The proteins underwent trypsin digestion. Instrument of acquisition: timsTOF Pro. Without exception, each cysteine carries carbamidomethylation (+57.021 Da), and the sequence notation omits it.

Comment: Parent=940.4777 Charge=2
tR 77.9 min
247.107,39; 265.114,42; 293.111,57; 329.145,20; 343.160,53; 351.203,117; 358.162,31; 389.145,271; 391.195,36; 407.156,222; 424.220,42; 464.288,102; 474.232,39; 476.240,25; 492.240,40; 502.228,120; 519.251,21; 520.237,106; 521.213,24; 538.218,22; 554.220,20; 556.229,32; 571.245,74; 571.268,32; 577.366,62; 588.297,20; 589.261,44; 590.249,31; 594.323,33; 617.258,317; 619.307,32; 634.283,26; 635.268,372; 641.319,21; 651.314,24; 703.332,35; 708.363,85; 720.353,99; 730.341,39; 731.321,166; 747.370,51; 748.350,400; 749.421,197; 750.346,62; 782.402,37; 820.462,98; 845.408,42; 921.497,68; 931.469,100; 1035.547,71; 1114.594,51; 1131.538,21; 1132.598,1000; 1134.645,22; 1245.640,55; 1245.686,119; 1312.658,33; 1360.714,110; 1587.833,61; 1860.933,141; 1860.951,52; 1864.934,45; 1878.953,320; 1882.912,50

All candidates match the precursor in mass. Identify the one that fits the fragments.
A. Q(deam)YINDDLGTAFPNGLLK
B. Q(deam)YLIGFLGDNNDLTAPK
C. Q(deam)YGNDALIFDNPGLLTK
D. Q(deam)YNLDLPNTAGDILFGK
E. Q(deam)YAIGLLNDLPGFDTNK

D (Q(deam)YNLDLPNTAGDILFGK). A count of matched b and y ions gives 6 for A, 2 for B, 2 for C, 18 for D and 2 for E.

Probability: 0.95
Identified fragments: 351.20: y(3) | 464.29: y(4) | 577.37: y(5) | 749.42: y(7) | 820.46: y(8) | 921.50: y(9) | 1035.55: y(10) | 1132.60: y(11) | 1245.69: y(12) | 1360.71: y(13) | 1587.83: y(15) | 293.11: b(2) | 407.16: b(3) | 520.24: b(4) | 635.27: b(5) | 748.35: b(6) | 845.41: b(7) | 1131.54: b(10) | 1114.59: y(11)-18 | 389.15: b(3)-18 | 502.23: b(4)-18 | 617.26: b(5)-18 | 730.34: b(6)-18 | 731.32: b(6)-17 | 265.11: a(2) | 720.35: a(6) | 931.47: p-18^2+ | 343.16: NLD internal | 391.20: YNL internal